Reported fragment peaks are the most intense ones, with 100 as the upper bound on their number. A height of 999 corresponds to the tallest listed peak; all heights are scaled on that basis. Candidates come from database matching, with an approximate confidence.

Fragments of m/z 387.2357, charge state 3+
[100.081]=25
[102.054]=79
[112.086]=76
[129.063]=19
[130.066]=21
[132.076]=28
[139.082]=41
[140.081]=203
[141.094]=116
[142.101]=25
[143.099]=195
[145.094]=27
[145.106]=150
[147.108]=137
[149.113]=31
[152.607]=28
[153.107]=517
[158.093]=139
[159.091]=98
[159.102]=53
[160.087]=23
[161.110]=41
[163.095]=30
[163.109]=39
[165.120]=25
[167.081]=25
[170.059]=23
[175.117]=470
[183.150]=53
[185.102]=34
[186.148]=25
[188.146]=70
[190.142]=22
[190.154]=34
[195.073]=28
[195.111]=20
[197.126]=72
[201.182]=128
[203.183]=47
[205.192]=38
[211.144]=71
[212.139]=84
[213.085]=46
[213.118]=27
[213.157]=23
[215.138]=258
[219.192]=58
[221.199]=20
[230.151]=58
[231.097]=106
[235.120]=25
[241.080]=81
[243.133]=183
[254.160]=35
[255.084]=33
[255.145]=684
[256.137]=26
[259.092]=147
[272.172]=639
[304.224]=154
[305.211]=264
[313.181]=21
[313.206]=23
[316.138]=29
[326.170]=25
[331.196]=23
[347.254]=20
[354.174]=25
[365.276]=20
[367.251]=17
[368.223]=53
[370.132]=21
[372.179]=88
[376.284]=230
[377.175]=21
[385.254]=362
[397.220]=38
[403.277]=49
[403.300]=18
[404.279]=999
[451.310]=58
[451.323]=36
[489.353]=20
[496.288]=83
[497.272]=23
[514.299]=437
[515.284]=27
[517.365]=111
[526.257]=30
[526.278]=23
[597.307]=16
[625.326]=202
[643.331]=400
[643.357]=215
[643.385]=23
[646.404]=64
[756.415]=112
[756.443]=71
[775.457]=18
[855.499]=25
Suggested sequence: [iTRAQ8plex]-VLEEIPR
Probability: 99%
Mods: an iTRAQ 8-plex tag on the N-terminus; Mass error: -5.4 ppm; Intensity explained: 62%; Bond coverage: 6 of 6; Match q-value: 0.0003; Source protein: NDP-sugar synthase (TEU_08870, A0A097QVD8); Location: 179-185; Species: Thermococcus eurythermalis; Observed mass: 1158.685 Da; Residues the ladder does not order: none
Fragment annotation: 175.117 = y1, 272.172 = y2, 385.254 = y3, 514.299 = y4, 643.331 = y5, 756.415 = y6, 404.279 = b1, 517.365 = b2, 646.404 = b3, 775.457 = b4, 158.093 = y1-17, 254.160 = y2-18, 255.145 = y2-17, 368.223 = y3-17, 496.288 = y4-18, 497.272 = y4-17, 625.326 = y5-18, 376.284 = a1, 183.150 = IP-28 internal, 211.144 = IP internal, 215.138 = LE-28 internal, 231.097 = EE-28 internal, 241.080 = EE-18 internal, 243.133 = LE internal, 259.092 = EE internal, 102.054 = imm. E, 112.086 = imm. R-17, 305.211 = tag ion

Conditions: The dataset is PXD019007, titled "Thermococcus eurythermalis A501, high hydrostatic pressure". The sample derives from Thermococcus eurythermalis. Conditions of this sample: strain: A501; material: cells; medium: Thermococcales rich medium; genome: CP008887-CP008888. The protein sample was treated with trypsin for digestion. Source instrument: TripleTOF 5600.